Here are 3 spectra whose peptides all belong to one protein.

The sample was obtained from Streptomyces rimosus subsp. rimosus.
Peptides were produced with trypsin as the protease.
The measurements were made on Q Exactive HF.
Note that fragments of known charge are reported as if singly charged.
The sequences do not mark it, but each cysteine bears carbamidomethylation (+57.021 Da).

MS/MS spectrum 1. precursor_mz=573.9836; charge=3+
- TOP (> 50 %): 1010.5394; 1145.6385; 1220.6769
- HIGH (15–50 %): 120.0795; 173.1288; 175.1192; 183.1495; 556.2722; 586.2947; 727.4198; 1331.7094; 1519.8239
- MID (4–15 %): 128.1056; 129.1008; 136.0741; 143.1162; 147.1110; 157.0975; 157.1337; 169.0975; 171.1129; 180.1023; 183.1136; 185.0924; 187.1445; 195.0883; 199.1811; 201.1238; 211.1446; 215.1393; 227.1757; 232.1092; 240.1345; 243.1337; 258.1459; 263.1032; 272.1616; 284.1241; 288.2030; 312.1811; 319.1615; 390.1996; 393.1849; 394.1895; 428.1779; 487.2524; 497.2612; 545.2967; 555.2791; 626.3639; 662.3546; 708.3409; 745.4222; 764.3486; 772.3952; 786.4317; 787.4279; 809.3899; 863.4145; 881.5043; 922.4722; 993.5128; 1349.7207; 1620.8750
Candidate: VTGLEPIPADELGRPR (very strong, 99%)
What each peak is: 169.10 (internal PA), 171.11 (internal GL), 173.13 (a2), 175.12 (y1), 183.11 (b2-18), 183.15 (internal PI-28), 201.12 (b2), 211.14 (internal PI), 215.14 (internal LE-28), 240.13 (b3-18), 243.13 (internal LE), 258.15 (b3), 272.16 (internal TGL), 284.12 (internal PAD), 497.26 (y9-17^2), 727.42 (y6), 1010.54 (y9), 1220.68 (y11), 1331.71 (y12-18), 1349.72 (y12), 1519.82 (y14), 1620.88 (y15)

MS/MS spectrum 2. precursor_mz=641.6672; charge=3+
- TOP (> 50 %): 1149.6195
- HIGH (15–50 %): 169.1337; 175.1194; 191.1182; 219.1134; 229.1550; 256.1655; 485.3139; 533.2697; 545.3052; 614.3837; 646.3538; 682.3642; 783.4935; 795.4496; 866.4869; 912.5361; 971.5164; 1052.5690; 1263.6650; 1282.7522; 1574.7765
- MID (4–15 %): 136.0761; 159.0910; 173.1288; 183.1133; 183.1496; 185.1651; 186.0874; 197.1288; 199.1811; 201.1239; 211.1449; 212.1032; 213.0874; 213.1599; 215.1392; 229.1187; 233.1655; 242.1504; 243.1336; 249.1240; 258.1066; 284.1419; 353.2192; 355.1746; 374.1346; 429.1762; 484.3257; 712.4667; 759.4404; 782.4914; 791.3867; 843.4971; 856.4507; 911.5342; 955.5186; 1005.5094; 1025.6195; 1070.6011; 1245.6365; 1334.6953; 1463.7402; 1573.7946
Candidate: AFLQEANPWALHGIAER (very strong, 99%)
What each peak is: 159.09 (imm. W), 175.12 (y1), 186.09 (internal AN), 191.12 (a2), 212.10 (internal NP), 219.11 (b2), 242.15 (internal LQ), 258.11 (internal QE), 284.14 (internal PW), 355.17 (internal PWA), 545.31 (y5), 682.36 (y6), 795.45 (y7), 866.49 (y8), 1052.57 (y9), 1149.62 (y10), 1263.67 (y11), 1334.70 (y12), 1463.74 (y13), 1573.79 (y14-18), 1574.78 (y14-17)

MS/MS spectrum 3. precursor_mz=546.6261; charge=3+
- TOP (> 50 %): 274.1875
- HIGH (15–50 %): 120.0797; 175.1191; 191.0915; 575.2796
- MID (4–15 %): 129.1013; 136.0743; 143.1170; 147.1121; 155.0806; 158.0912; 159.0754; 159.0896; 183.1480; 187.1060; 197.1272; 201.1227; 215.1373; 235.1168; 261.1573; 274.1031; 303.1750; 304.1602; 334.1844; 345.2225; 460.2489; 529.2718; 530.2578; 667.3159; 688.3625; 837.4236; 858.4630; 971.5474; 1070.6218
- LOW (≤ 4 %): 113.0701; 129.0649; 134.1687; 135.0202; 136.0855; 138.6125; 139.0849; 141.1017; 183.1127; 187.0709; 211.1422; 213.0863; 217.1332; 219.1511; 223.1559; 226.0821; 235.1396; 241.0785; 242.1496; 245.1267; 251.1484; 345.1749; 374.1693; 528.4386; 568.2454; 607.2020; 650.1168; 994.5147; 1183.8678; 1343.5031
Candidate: DAFPHVIGLLDDAVR (very strong, 99%)
What each peak is: 120.08 (imm. F), 158.09 (y1-17), 159.08 (a2), 175.12 (y1), 187.07 (b2), 217.13 (internal FP-28), 235.12 (internal PH), 245.13 (internal FP), 274.19 (y2), 334.18 (internal PHV), 345.22 (y3), 460.25 (y4), 568.25 (b5), 575.28 (y5), 667.32 (b6), 688.36 (y6), 837.42 (b8), 858.46 (y8), 971.55 (y9), 1070.62 (y10)

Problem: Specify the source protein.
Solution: Aerobic cobaltochelatase subunit CobN (cobN, A0ABY3Z2L9).

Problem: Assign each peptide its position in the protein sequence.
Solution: VTGLEPIPADELGRPR (909-924), DAFPHVIGLLDDAVR (937-951), AFLQEANPWALHGIAER (1171-1187).

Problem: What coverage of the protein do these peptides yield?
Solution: They account for 48 of the protein's 1223 residues (4%).